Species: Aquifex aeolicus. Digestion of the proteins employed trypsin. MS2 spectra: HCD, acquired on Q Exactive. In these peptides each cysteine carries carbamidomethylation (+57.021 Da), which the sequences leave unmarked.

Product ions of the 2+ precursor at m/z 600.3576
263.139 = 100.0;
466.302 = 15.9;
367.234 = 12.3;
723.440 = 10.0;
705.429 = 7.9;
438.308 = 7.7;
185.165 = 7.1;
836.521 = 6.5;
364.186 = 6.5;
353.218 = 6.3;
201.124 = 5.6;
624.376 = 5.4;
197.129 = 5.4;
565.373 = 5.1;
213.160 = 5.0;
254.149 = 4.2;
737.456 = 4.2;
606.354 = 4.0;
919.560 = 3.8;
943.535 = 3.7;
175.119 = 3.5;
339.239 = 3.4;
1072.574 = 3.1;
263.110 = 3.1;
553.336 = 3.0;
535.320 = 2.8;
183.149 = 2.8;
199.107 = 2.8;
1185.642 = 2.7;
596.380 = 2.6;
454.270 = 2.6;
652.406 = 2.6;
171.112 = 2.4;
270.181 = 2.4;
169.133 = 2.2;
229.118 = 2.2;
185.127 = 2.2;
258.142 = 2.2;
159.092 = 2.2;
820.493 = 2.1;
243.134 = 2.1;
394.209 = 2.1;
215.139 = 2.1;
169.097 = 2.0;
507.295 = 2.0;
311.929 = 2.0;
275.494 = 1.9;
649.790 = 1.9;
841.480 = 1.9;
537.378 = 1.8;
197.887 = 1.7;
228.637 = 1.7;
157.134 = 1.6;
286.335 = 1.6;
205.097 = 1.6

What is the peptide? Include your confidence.
VPVGIVSAITPF
Reliability: 98%

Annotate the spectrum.
157.13 -> int AI-CO | 169.13 -> a2 | 171.11 -> int GI | 185.13 -> int AI | 185.17 -> int IV-CO | 197.13 -> b2 | 199.11 -> int TP | 213.16 -> int IV | 215.14 -> int IT | 254.15 -> int PVG | 263.14 -> y2 | 270.18 -> int VGI | 353.22 -> b4 | 364.19 -> y3 | 367.23 -> int PVGI | 438.31 -> a5 | 466.30 -> b5 | 537.38 -> a6 | 553.34 -> int PVGIVS | 565.37 -> b6 | 652.41 -> b7 | 705.43 -> b8-H2O | 723.44 -> b8 | 836.52 -> b9 | 919.56 -> b10-H2O

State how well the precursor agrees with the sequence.
From the calculated m/z, 600.3554, an error of +3.7 ppm follows.

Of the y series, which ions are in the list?
y2 and y3.

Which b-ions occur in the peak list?
b2, b4, b5, b6, b7, b8 and b9.

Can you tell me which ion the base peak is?
It is y2 at m/z 263.139: the last 2 residues (PF), charge 1+.